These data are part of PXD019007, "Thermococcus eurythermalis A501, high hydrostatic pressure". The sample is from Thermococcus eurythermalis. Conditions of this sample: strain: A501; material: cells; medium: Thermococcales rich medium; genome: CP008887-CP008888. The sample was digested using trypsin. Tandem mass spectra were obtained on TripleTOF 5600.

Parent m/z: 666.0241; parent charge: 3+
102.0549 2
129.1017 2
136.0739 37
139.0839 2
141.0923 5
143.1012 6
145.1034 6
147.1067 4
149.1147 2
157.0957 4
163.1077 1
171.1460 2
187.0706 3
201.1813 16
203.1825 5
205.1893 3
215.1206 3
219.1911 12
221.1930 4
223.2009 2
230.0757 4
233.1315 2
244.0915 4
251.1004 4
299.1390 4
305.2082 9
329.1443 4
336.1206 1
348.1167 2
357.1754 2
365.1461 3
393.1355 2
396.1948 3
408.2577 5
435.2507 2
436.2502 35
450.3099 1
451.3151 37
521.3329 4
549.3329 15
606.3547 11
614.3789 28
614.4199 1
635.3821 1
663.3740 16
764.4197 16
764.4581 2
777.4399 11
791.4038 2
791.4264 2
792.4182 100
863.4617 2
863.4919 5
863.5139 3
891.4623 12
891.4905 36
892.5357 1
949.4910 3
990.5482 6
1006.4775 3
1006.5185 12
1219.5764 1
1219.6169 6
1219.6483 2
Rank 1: [iTRAQ8plex]-MLGGEVVGGDYYK[iTRAQ8plex]
Assignment confidence: 99%
Elemental formula: C76[13C]14H142N20[15N]2O26S
Monoisotopic mass: 1995.0597 Da
Share of listed intensity explained: 76%
Backbone bonds with an ion: 11 of 12
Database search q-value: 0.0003
Protein: NADH dehydrogenase (TEU_08465, A0A097QV67)
Residues: 478-490
Organism: Thermococcus eurythermalis
Stretches of unproven order: G9-D10
Peak labels: 102.0549 (imm E); 129.1017 (VG-CO internal); 136.0739 (imm Y); 157.0957 (VG internal); 187.0706 (GE internal); 230.0757 (GGD internal); 244.0915 (GGE internal); 305.2082 (tag ion); 329.1443 (VGGD internal); 357.1754 (LGGE internal); 393.1355 (GGDY internal); 408.2577 (a1); 436.2502 (b1); 451.3151 (y1); 521.3329 (a2); 549.3329 (b2); 606.3547 (b3); 614.3789 (y2); 635.3821 (a4); 663.3740 (b4); 764.4197 (a5); 777.4399 (y3); 792.4182 (b5); 863.4919 (a6); 891.4905 (b6); 949.4910 (y5); 990.5482 (b7); 1006.5185 (y6); 1219.6169 (b10)